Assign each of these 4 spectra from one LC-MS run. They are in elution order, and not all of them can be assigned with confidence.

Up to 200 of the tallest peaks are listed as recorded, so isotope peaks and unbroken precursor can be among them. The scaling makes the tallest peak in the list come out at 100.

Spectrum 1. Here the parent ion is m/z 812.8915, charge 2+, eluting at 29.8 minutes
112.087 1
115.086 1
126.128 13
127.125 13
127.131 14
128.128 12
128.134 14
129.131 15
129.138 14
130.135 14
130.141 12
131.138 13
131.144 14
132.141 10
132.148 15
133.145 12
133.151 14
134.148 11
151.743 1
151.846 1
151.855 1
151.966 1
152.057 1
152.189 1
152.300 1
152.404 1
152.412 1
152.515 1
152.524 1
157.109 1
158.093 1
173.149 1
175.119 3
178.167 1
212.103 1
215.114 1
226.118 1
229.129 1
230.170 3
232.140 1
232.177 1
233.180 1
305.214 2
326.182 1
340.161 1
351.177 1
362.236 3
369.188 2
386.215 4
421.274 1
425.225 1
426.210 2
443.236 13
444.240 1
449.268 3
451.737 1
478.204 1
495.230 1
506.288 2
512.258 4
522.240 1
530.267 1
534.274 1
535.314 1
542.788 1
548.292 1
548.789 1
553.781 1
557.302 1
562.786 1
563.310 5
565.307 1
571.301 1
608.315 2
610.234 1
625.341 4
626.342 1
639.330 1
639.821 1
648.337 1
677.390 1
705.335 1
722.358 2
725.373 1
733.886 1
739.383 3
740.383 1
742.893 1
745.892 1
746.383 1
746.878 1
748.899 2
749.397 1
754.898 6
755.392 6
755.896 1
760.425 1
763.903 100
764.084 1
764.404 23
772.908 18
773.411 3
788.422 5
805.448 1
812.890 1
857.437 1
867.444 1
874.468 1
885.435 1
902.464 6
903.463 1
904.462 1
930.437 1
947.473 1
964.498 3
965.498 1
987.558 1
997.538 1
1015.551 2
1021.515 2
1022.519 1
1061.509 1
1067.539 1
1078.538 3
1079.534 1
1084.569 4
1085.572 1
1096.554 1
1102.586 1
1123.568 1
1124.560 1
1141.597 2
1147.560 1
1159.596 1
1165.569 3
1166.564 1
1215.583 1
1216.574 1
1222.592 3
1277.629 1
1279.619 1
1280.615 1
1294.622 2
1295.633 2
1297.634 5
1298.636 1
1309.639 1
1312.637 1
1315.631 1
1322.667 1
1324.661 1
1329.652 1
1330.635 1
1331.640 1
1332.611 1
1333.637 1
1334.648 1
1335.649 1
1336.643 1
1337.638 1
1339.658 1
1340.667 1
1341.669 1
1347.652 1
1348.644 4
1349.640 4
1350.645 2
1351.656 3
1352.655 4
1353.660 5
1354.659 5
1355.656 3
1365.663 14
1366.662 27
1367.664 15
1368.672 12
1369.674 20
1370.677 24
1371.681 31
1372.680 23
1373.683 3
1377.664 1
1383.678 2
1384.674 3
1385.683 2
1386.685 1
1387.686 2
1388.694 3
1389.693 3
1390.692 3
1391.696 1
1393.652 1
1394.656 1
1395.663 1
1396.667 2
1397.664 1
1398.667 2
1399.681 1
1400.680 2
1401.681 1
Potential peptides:
- [TMTpro]-GSGGPQNLS[Phospho]GPGGR | 0.99
Precursor mass error: -0.4 ppm | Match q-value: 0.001 | Precursor neutral mass: 1623.768 Da | Order taken from the database: P5-Q6, P11-G12
Labelled peaks:
m/z 175.119: y1
m/z 232.140: y2
m/z 386.215: y4
m/z 443.236: y5
m/z 610.234: y6
m/z 362.236: b1
m/z 449.268: b2
m/z 506.288: b3
m/z 563.310: b4
m/z 788.422: b6
m/z 902.464: b7
m/z 1015.551: b8
m/z 1393.652: b12
m/z 157.109: y1-H2O
m/z 158.093: y1-NH3
m/z 215.114: y2-NH3
m/z 369.188: y4-NH3
m/z 426.210: y5-NH3
m/z 512.258: y6-H3PO4
m/z 625.341: y7-H3PO4
m/z 739.383: y8-H3PO4
m/z 867.444: y9-H3PO4
m/z 964.498: y10-H3PO4
m/z 1021.515: y11-H3PO4
m/z 1078.538: y12-H3PO4
m/z 1165.569: y13-H3PO4
m/z 885.435: b7-NH3
m/z 997.538: b8-H2O
m/z 1084.569: b9-H3PO4
m/z 1141.597: b10-H3PO4
m/z 421.274: a2
m/z 535.314: a4
m/z 760.425: a6
m/z 874.468: a7
m/z 987.558: a8
m/z 763.903: precursor-H3PO4²⁺
m/z 812.890: precursor²⁺
m/z 212.103: int GGP
m/z 226.118: int PQ
m/z 340.161: int PQN
m/z 112.087: imm(R-NH3)
m/z 305.214: intact tag
m/z 126.128: reporter ion
m/z 127.125: reporter ion
m/z 127.131: reporter ion
m/z 128.128: reporter ion
m/z 128.134: reporter ion
m/z 129.131: reporter ion
m/z 129.138: reporter ion
m/z 130.135: reporter ion
m/z 130.141: reporter ion
m/z 131.138: reporter ion
m/z 131.144: reporter ion
m/z 132.141: reporter ion
m/z 132.148: reporter ion
m/z 133.145: reporter ion
m/z 133.151: reporter ion
m/z 134.148: reporter ion
m/z 444.240: y5+i
m/z 626.342: y7-H3PO4+i
m/z 740.383: y8-H3PO4+i
m/z 764.404: precursor-H3PO4²⁺+i
m/z 903.463: b7+i
m/z 904.462: b7+2i
m/z 965.498: y10-H3PO4+i
m/z 1022.519: y11-H3PO4+i
m/z 1079.534: y12-H3PO4+i
m/z 1085.572: b9-H3PO4+i
m/z 1166.564: y13-H3PO4+i

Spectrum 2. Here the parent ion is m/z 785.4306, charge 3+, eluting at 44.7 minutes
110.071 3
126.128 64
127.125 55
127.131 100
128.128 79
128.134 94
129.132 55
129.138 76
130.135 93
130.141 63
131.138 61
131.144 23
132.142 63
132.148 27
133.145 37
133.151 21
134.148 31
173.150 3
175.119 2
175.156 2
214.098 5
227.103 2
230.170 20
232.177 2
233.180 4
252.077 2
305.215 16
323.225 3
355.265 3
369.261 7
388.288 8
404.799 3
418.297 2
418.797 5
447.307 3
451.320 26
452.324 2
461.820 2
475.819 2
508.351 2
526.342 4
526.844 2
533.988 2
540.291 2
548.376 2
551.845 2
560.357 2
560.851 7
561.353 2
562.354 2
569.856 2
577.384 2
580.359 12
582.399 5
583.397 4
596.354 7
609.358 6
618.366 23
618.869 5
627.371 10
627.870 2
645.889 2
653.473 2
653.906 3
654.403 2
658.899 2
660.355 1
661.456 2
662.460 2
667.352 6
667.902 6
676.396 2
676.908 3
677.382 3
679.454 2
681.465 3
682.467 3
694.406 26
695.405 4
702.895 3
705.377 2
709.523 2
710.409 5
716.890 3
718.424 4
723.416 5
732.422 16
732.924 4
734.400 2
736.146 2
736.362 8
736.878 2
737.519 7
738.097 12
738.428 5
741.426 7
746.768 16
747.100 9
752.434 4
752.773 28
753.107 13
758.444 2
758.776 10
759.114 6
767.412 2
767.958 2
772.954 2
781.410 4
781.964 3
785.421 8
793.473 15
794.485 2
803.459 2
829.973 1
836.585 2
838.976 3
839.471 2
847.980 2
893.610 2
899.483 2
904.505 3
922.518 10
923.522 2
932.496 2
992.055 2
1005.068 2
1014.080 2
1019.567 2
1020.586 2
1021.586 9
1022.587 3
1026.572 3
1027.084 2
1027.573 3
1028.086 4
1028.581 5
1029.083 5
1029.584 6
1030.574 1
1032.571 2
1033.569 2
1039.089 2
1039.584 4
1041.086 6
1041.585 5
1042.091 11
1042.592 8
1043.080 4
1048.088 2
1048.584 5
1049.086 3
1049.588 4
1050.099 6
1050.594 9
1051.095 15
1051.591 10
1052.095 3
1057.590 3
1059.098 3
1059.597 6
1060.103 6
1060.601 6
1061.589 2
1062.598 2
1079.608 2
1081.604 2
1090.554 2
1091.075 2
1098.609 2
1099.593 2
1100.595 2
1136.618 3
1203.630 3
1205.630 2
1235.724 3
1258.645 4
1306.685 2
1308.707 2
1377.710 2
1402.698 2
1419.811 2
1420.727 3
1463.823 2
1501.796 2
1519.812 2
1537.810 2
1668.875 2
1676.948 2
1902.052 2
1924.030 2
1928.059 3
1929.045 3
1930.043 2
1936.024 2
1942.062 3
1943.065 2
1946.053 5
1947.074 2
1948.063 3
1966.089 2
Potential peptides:
- [TMTpro]-K[TMTpro]VGGTS[Phospho]DVEVNEK[TMTpro] | 0.98
Precursor mass error: -0.5 ppm | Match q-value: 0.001 | Precursor neutral mass: 2353.270 Da | Order taken from the database: none
Labelled peaks:
m/z 451.320: y1
m/z 580.359: y2
m/z 694.406: y3
m/z 793.473: y4
m/z 922.518: y5
m/z 1021.586: y6
m/z 1136.618: y7
m/z 737.519: b1
m/z 369.261: b1²⁺
m/z 836.585: b2
m/z 418.797: b2²⁺
m/z 893.610: b3
m/z 447.307: b3²⁺
m/z 475.819: b4²⁺
m/z 526.342: b5²⁺
m/z 667.352: b7²⁺
m/z 716.890: b8²⁺
m/z 781.410: b9²⁺
m/z 562.354: y2-H2O
m/z 676.396: y3-H2O
m/z 677.382: y3-NH3
m/z 904.505: y5-H2O
m/z 1205.630: y8-H3PO4
m/z 1306.685: y9-H3PO4
m/z 1420.727: y11-H3PO4
m/z 560.851: b6-H3PO4²⁺
m/z 1235.724: b7-H3PO4
m/z 618.366: b7-H3PO4²⁺
m/z 667.902: b8-H3PO4²⁺
m/z 1463.823: b9-H3PO4
m/z 732.422: b9-H3PO4²⁺
m/z 1676.948: b11-H3PO4
m/z 838.976: b11-H3PO4²⁺
m/z 709.523: a1
m/z 752.773: precursor-H3PO4³⁺
m/z 305.215: intact tag
m/z 126.128: reporter ion
m/z 127.125: reporter ion
m/z 127.131: reporter ion
m/z 128.128: reporter ion
m/z 128.134: reporter ion
m/z 129.132: reporter ion
m/z 129.138: reporter ion
m/z 130.135: reporter ion
m/z 130.141: reporter ion
m/z 131.138: reporter ion
m/z 131.144: reporter ion
m/z 132.142: reporter ion
m/z 132.148: reporter ion
m/z 133.145: reporter ion
m/z 133.151: reporter ion
m/z 134.148: reporter ion
m/z 452.324: y1+i
m/z 526.844: b5²⁺+i
m/z 561.353: b6-H3PO4²⁺+i
m/z 618.869: b7-H3PO4²⁺+i
m/z 695.405: y3+i
m/z 732.924: b9-H3PO4²⁺+i
m/z 753.107: precursor-H3PO4³⁺+i
m/z 839.471: b11-H3PO4²⁺+i
m/z 923.522: y5+i
m/z 1022.587: y6+i

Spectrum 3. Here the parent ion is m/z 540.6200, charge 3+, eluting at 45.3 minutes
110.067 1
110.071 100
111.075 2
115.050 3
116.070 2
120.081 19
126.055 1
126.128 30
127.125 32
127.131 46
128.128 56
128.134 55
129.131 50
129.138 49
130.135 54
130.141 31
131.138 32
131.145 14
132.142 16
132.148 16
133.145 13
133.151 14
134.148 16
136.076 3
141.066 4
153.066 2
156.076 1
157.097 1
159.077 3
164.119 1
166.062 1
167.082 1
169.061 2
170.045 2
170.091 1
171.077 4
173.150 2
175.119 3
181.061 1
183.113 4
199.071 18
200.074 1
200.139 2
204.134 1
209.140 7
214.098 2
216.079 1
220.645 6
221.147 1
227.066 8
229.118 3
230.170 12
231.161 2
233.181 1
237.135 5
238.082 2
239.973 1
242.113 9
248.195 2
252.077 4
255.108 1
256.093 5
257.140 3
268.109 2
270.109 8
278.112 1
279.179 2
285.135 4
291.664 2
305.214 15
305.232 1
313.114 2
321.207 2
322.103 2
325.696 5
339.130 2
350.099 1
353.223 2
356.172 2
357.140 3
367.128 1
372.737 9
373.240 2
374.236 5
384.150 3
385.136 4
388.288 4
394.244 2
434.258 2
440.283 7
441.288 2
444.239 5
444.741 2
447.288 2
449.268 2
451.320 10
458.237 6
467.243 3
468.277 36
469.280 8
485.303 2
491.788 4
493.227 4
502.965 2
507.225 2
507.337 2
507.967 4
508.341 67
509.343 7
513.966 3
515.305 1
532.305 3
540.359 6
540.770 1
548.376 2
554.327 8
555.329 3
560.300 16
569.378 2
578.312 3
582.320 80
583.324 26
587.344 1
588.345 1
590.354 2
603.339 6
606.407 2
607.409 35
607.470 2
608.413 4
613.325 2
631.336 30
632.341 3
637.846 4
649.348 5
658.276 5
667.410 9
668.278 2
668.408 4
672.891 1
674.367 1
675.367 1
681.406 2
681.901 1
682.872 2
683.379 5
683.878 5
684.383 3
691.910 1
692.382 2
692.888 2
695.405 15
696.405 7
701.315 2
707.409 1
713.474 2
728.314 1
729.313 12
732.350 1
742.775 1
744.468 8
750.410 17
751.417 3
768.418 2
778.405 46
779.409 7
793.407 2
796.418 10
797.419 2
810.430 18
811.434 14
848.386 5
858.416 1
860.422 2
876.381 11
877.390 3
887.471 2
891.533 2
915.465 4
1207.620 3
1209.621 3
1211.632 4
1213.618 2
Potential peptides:
- [TMTpro]-S[Phospho]GEAFHVGK[TMTpro] | 0.99
Precursor mass error: +1.0 ppm | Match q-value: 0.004 | Precursor neutral mass: 1618.838 Da | Order taken from the database: S1-E3
Labelled peaks:
m/z 451.320: y1
m/z 508.341: y2
m/z 607.409: y3
m/z 744.468: y4
m/z 372.737: y4²⁺
m/z 891.533: y5
m/z 658.276: b3
m/z 729.313: b4
m/z 876.381: b5
m/z 507.225: b6²⁺
m/z 560.300: b3-H3PO4
m/z 631.336: b4-H3PO4
m/z 778.405: b5-H3PO4
m/z 915.465: b6-H3PO4
m/z 458.237: b6-H3PO4²⁺
m/z 701.315: a4
m/z 848.386: a5
m/z 810.430: precursor²⁺
m/z 157.097: int VG
m/z 209.140: int HV-CO
m/z 237.135: int HV
m/z 257.140: int FH-CO
m/z 285.135: int FH
m/z 356.172: int AFH
m/z 110.071: imm(H)
m/z 120.081: imm(F)
m/z 305.214: intact tag
m/z 126.128: reporter ion
m/z 127.125: reporter ion
m/z 127.131: reporter ion
m/z 128.128: reporter ion
m/z 128.134: reporter ion
m/z 129.131: reporter ion
m/z 129.138: reporter ion
m/z 130.135: reporter ion
m/z 130.141: reporter ion
m/z 131.138: reporter ion
m/z 131.145: reporter ion
m/z 132.142: reporter ion
m/z 132.148: reporter ion
m/z 133.145: reporter ion
m/z 133.151: reporter ion
m/z 134.148: reporter ion
m/z 111.075: imm(H)+i
m/z 373.240: y4²⁺+i
m/z 509.343: y2+i
m/z 608.413: y3+i
m/z 632.341: b4-H3PO4+i
m/z 779.409: b5-H3PO4+i
m/z 877.390: b5+i

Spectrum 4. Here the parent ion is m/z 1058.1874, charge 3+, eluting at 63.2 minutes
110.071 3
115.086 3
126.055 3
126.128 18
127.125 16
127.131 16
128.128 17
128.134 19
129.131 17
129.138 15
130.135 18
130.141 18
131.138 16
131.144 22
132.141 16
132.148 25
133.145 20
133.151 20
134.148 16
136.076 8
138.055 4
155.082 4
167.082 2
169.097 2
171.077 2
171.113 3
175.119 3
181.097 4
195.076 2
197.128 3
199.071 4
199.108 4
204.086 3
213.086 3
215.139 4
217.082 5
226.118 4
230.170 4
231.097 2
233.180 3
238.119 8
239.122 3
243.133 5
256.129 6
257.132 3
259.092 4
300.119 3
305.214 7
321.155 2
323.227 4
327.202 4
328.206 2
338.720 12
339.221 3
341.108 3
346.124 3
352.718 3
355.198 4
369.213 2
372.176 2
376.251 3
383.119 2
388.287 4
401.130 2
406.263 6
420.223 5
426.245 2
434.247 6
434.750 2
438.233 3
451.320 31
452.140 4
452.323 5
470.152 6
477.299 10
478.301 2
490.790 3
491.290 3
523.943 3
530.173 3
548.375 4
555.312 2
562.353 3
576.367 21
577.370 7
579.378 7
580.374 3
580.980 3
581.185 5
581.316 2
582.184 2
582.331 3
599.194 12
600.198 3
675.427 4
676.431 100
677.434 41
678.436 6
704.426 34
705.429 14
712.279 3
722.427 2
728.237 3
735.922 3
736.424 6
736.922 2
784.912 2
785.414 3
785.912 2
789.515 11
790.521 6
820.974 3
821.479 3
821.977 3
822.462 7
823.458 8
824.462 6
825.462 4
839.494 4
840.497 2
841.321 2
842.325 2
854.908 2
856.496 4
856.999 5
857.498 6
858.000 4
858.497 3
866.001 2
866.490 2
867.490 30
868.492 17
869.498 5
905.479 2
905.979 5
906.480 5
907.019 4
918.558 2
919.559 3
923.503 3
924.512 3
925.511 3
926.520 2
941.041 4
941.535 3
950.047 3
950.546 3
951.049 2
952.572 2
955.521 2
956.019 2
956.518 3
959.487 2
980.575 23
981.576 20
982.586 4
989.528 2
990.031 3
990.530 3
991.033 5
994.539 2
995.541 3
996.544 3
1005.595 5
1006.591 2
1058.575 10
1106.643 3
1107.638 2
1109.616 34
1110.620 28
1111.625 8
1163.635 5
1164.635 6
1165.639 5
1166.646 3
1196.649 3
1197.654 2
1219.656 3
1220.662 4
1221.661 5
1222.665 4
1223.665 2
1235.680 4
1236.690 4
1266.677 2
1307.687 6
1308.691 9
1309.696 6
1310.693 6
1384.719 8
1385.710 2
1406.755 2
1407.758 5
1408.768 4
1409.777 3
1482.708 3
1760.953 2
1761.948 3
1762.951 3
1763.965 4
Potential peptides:
- [TMTpro]-TAVQYIESSDS[Phospho]EEIETSELPQK[TMTpro] at M+1 | 0.50
- [TMTpro]-TAVQYIESS[Phospho]DSEEIETSELPQK[TMTpro] at M+1 | 0.45
Localization is not certain.
Precursor neutral mass: 3171.540 Da (M+1 peak)
Labelled peaks (first sequence):
m/z 451.320: y1
m/z 579.378: y2
m/z 676.431: y3
m/z 338.720: y3²⁺
m/z 789.515: y4
m/z 918.558: y5
m/z 1005.595: y6
m/z 1106.643: y7
m/z 1235.680: y8
m/z 406.263: b1
m/z 477.299: b2
m/z 576.367: b3
m/z 704.426: b4
m/z 867.490: b5
m/z 980.575: b6
m/z 1109.616: b7
m/z 1196.649: b8
m/z 562.353: y2-NH3
m/z 548.375: a3
m/z 839.494: a5
m/z 171.113: int AV
m/z 199.071: int ES-H2O
m/z 213.086: int ET-H2O
m/z 215.139: int IE-CO
m/z 217.082: int ES
m/z 226.118: int PQ
m/z 231.097: int ET
m/z 243.133: int IE
m/z 259.092: int EE
m/z 372.176: int EEI
m/z 136.076: imm(Y)
m/z 305.214: intact tag
m/z 126.128: reporter ion
m/z 127.125: reporter ion
m/z 127.131: reporter ion
m/z 128.128: reporter ion
m/z 128.134: reporter ion
m/z 129.131: reporter ion
m/z 129.138: reporter ion
m/z 130.135: reporter ion
m/z 130.141: reporter ion
m/z 131.138: reporter ion
m/z 131.144: reporter ion
m/z 132.141: reporter ion
m/z 132.148: reporter ion
m/z 133.145: reporter ion
m/z 133.151: reporter ion
m/z 134.148: reporter ion
m/z 339.221: y3²⁺+i
m/z 452.323: y1+i
m/z 478.301: b2+i
m/z 577.370: b3+i
m/z 677.434: y3+i
m/z 678.436: y3+2i
m/z 705.429: b4+i
m/z 790.521: y4+i
m/z 840.497: a5+i
m/z 868.492: b5+i
m/z 869.498: b5+2i
m/z 919.559: y5+i
m/z 981.576: b6+i
m/z 982.586: b6+2i
m/z 1006.591: y6+i
m/z 1107.638: y7+i
m/z 1110.620: b7+i
m/z 1111.625: b7+2i
m/z 1197.654: b8+i
m/z 1236.690: y8+i

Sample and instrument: Derived from Homo sapiens. CSK lysis, reduction/alkylation, LysC/trypsin digestion, TMTpro 16plex labelling, pooling, high pH reversed-phase fractionation, Fe-NTA phosphopeptide enrichment; nanoLC on Aurora C18, 100 min gradient, Orbitrap Exploris 480 turboTMTpro, HCD. Recorded for this sample: strain: HEC-50B; material: cells; time: 12 days culture; extract: phosphopeptides (Fe-NTA enrichment); mixed conditions: wild type and MAPK14 knockout, 2D monolayer and 3D spheroid; fraction: 1. The digestion used trypsin. The measurements used Orbitrap Exploris 480 as the mass spectrometer and HCD for fragmentation.